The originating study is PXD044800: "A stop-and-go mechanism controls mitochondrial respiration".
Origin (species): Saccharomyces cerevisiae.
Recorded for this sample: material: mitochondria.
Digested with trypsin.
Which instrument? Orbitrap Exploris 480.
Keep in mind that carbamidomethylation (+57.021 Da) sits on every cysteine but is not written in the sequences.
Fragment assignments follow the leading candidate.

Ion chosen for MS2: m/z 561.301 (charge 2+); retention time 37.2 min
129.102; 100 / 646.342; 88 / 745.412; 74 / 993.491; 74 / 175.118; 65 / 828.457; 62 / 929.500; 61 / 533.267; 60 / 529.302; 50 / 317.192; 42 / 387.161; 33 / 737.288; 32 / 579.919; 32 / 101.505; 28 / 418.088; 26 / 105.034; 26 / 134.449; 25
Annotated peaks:
mz,ion
175.12,y1
317.19,y3
529.30,precursor-64^2
533.27,y5
646.34,y6
745.41,y7
929.50,y9-64
993.49,y9
Candidates:
- KTM[Oxidation]VLTDAAR (confident, 99%)
Modified residues: oxidation on M3; Elemental formula: C46H84N14O16S; Explained intensity: 59%; Bond coverage: 6 of 9; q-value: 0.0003; Taxon: Saccharomyces cerevisiae; Neutral mass: 1120.587 Da; Order not fixed by the main ion series: T2-M3, T6-D7